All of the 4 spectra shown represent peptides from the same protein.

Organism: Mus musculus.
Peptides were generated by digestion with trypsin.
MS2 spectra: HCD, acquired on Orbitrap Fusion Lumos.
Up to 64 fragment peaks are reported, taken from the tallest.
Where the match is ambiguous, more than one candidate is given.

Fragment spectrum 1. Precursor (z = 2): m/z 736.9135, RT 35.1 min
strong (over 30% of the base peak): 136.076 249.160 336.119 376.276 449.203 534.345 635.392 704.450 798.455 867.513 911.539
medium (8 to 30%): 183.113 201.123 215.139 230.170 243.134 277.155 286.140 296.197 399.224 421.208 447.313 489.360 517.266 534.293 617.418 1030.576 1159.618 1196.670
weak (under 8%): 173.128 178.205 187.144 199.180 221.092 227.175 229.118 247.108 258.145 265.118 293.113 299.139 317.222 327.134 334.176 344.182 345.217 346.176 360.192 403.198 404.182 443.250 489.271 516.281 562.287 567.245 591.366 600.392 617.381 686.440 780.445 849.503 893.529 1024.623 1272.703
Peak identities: 376.28 is y1, 447.31 is y2, 534.35 is y3, 635.39 is y4, 798.46 is y5, 911.54 is y6, 1024.62 is y7, 1196.67 is y9, 277.16 is b2, 334.18 is b3, 449.20 is b4, 562.29 is b5, 617.38 is y4-18, 780.45 is y5-18, 893.53 is y6-18, 249.16 is a2, 421.21 is a4, 534.29 is a5, 199.18 is internal II-28, 201.12 is internal DI-28, 221.09 is internal YG, 227.18 is internal II, 229.12 is internal DI, 247.11 is internal YT-18, 265.12 is internal YT, 286.14 is internal GDI, 336.12 is internal YGD, 399.22 is internal GDII, 136.08 is immonium Y, 230.17 is whole tag
Sequence: IYGDIIYTSAK(tmt) (99%)

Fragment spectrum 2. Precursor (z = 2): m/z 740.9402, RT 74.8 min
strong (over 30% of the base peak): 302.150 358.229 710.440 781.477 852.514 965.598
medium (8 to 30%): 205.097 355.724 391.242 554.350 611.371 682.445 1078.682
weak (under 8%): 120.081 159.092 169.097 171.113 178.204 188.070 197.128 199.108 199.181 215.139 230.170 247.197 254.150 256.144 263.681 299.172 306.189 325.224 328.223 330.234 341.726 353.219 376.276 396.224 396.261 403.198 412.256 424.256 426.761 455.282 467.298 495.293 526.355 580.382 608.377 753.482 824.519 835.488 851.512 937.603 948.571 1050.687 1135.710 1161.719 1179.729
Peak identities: 205.10 is y1, 302.15 is y2, 403.20 is y3, 358.23 is b1, 455.28 is b2, 554.35 is b3, 611.37 is b4, 710.44 is b5, 781.48 is b6, 852.51 is b7, 965.60 is b8, 1078.68 is b9, 1179.73 is b10, 835.49 is b7-17, 948.57 is b8-17, 1161.72 is b10-18, 330.23 is a1, 526.36 is a3, 682.45 is a5, 753.48 is a6, 824.52 is a7, 937.60 is a8, 1050.69 is a9, 171.11 is internal VA, 197.13 is internal PV, 199.11 is internal TP, 215.14 is internal IT, 254.15 is internal PVG, 299.17 is internal GVAA, 328.22 is internal IIT, 353.22 is internal PVGV, 424.26 is internal PVGVA, 495.29 is internal PVGVAA, 159.09 is immonium W, 230.17 is whole tag
Sequence: (tmt)-QPVGVAAIITPW (99%)

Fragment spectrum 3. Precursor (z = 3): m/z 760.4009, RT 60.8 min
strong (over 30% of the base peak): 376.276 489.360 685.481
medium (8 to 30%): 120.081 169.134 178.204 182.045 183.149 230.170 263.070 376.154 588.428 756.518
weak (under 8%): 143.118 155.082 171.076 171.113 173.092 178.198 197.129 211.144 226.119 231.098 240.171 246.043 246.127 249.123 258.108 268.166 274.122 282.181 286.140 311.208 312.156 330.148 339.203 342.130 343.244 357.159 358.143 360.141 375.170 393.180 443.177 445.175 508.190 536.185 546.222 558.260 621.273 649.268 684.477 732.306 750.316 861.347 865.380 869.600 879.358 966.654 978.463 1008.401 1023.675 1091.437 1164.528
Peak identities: 376.28 is y1, 489.36 is y2, 588.43 is y3, 685.48 is y4, 343.24 is y4^2+, 756.52 is y5, 869.60 is y6, 966.65 is y7, 1023.68 is y8, 263.07 is b2, 376.15 is b3, 536.19 is b4, 649.27 is b5, 750.32 is b6, 879.36 is b7, 1008.40 is b8, 312.16 is b3-64, 358.14 is b3-18, 732.31 is b6-18, 861.35 is b7-18, 1091.44 is b9-18, 508.19 is a4, 621.27 is a5, 155.08 is internal GP, 169.13 is internal PV-28, 183.15 is internal PL-28, 197.13 is internal PV, 211.14 is internal PL, 231.10 is internal TE, 246.13 is internal LC(cam)-28, 249.12 is internal TF, 268.17 is internal GPL, 274.12 is internal LC(cam), 282.18 is internal PLA, 339.20 is internal GPLA, 342.13 is internal TEE-18, 357.16 is internal C(cam)IT-18, 360.14 is internal TEE, 375.17 is internal C(cam)IT, 120.08 is immonium F, 230.17 is whole tag
Sequence: DM(ox)LC(cam)ITEETFGPLAPVIK(tmt) (99%)

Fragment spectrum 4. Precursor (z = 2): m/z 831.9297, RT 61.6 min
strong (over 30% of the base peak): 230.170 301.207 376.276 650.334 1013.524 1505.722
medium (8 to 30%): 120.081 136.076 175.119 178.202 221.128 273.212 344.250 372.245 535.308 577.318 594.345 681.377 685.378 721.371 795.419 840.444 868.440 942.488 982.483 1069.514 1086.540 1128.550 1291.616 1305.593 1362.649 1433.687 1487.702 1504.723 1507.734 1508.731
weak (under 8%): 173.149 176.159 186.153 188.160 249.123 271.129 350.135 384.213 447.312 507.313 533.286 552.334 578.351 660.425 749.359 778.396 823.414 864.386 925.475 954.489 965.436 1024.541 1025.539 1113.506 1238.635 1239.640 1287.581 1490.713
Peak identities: 376.28 is y1, 594.35 is y2, 681.38 is y3, 795.42 is y4, 942.49 is y5, 1013.52 is y6, 1128.55 is y7, 1291.62 is y8, 1362.65 is y9, 301.21 is b1, 372.25 is b2, 535.31 is b3, 650.33 is b4, 721.37 is b5, 868.44 is b6, 982.48 is b7, 1069.51 is b8, 1287.58 is b9, 577.32 is y2-17, 778.40 is y4-17, 273.21 is a1, 344.25 is a2, 507.31 is a3, 840.44 is a6, 954.49 is a7, 823.41 is p-17^2+, 350.14 is internal AYD, 120.08 is immonium F, 136.08 is immonium Y, 230.17 is whole tag
Sequence: (tmt)-AAYDAFNSW(diox)K(tmt) (90%)

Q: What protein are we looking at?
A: Succinate-semialdehyde dehydrogenase, mitochondrial (Aldh5a1, Q8BWF0).

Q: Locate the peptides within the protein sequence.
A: AAYDAFNSWK (92-101), IYGDIIYTSAK (162-172), QPVGVAAIITPW (181-192), DMLCITEETFGPLAPVIK (419-436).

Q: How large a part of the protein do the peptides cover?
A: The peptides include 51 of the 523 residues of the protein (10%).